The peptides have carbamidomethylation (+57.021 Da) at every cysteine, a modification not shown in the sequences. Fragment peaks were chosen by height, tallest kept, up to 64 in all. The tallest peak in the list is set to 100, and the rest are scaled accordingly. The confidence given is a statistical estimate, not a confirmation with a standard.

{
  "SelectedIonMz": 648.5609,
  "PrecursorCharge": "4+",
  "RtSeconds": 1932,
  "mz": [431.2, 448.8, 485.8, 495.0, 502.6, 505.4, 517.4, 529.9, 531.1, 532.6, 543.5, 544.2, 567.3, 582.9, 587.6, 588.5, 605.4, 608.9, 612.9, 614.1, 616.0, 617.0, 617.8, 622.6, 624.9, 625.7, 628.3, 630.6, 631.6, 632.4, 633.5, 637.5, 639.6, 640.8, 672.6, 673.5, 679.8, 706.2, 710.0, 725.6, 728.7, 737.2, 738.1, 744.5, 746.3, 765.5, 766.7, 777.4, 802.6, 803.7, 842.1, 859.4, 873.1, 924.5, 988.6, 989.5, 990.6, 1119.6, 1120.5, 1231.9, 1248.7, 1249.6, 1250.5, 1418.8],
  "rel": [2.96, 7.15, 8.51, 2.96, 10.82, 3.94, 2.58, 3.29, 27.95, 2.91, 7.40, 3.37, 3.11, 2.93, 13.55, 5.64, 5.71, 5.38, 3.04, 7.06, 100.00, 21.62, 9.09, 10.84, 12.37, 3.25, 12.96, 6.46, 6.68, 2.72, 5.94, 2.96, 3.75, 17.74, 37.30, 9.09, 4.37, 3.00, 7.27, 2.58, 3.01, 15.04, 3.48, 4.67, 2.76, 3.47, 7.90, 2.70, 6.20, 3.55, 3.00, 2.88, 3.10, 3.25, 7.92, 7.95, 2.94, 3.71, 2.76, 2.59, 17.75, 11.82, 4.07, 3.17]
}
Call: PGFELAEDEMEIGIGIHGEPGTHR
Estimated probability: 99%
Alternatives: -
Modifications: none; Theoretical neutral mass: 2590.2122 Da; Mass error: +0.9 ppm; Explained intensity: 56%; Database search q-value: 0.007; Order taken from the database: P1-E4, L5-E7, I16-E19, P20-R24
Marked peaks:
431.2  b4
485.8  y14-H2O+++ or b9-H2O++
502.6  y9++
531.1  y10++
567.3  y5
587.6  y11++
616.0  y12++
624.9  b11++
672.6  y13++
710.0  b13++
737.2  y14++
744.5  b7
802.6  y15++
859.4  b8
924.5  y17++
988.6  b9
1119.6  b10
1120.5  b10 13C
1248.7  b11
1249.6  b11 13C
1418.8  b13

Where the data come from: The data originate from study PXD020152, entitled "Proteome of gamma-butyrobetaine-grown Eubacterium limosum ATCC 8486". Organism: Eubacterium limosum. Proteome of Eubacterium limosum grown on gamma-butyrobetaine to identify enzymes for its demethylation. Four biological replicate cultures were analyzed; comparison to lactate-grown cells comes from earlier datasets. Conditions of this sample: strain: ATCC 8486; genome: CP019962.1; material: cells; treatment: gamma-butyrobetaine as growth substrate; dose: 50 mM; medium: defined anaerobic low salt medium. The digestion used trypsin. The peptides were measured on Orbitrap Fusion. Low-resolution MS/MS; allow 0.5 m/z on fragment masses.